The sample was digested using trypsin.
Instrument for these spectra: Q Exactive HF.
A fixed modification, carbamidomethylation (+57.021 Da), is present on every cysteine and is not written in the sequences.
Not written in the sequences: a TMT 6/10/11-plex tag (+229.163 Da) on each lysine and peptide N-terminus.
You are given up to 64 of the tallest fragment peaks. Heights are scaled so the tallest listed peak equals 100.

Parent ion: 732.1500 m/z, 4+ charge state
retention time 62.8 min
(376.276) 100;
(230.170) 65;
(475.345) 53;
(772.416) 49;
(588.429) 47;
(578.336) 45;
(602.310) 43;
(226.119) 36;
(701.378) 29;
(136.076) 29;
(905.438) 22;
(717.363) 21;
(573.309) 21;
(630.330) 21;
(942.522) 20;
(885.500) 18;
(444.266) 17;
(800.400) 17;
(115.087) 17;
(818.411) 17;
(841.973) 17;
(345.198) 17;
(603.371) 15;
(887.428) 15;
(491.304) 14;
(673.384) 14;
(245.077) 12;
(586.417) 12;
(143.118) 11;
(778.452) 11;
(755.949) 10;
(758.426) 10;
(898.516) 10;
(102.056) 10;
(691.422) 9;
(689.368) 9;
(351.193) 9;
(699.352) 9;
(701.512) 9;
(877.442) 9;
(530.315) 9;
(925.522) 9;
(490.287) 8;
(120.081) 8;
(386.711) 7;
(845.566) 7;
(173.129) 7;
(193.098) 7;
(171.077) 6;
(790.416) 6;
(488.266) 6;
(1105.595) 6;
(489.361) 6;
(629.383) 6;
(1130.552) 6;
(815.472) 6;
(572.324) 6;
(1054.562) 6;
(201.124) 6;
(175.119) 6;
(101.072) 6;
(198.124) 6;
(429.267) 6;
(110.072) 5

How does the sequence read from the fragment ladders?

Precursor at m/z 732.1500 and 4+, hence neutral mass 2924.571 Da.

y ladder, read from the C-terminal end, beginning with water plus a proton (19.018):
y1 376.276: +357.258 = K(+229.16)
y2 491.304: +115.028 = D
y3 578.336: +87.032 = S
y4 691.422: +113.086 = L/I
y5 778.452: +87.030 = S
y6 925.522: +147.070 = F
y7 1054.562: +129.040 = E
From the last y ion to the whole peptide (MH+): 1871.02 = an open gap

b series from the N-terminal end, starting value H+ (1.007):
b1 345.198: +344.191 = D with the terminal +229.16
b2 444.266: +99.068 = V
b3 573.309: +129.043 = E
b4 630.330: +57.021 = G
b5 717.363: +87.033 = S
b6 818.411: +101.048 = T
b7 905.438: +87.027 = S
b9 1130.552: +225.114 = a gap consistent with P + Q

Between the cleavages of b 1130.552 and y 1054.562, by the precursor mass: 741.47 = an open gap

That gives DVEGSTS<225.114><741.47>EFSLSDK; these steps do not settle the rest. L is written for L/I.

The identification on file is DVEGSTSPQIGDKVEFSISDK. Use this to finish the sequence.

225.114 Da is PQ, whose residues add up to 225.111.
741.47 Da is IGDK[+229.1629]V, whose residues add up to 741.459.
Its calculated mass is 2924.559 Da, and the precursor gives 2924.571.

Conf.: very high, 99%
Fragment annotation: 101.072 (imm Q), 102.056 (imm E), 120.081 (imm F), 230.170 (intact tag), 345.198 (b1), 376.276 (y1), 444.266 (b2), 491.304 (y2), 530.315 (int. GDK), 573.309 (b3), 578.336 (y3), 629.383 (int. GDKV), 630.330 (b4), 689.368 (a5), 691.422 (y4), 699.352 (b5-H2O), 717.363 (b5), 755.949 (y9(2+)), 778.452 (y5), 790.416 (a6), 800.400 (b6-H2O), 818.411 (b6), 841.973 (y11(2+)), 877.442 (a7), 887.428 (b7-H2O), 898.516 (y12(2+)), 905.438 (b7), 925.522 (y6), 1054.562 (y7), 1130.552 (b9)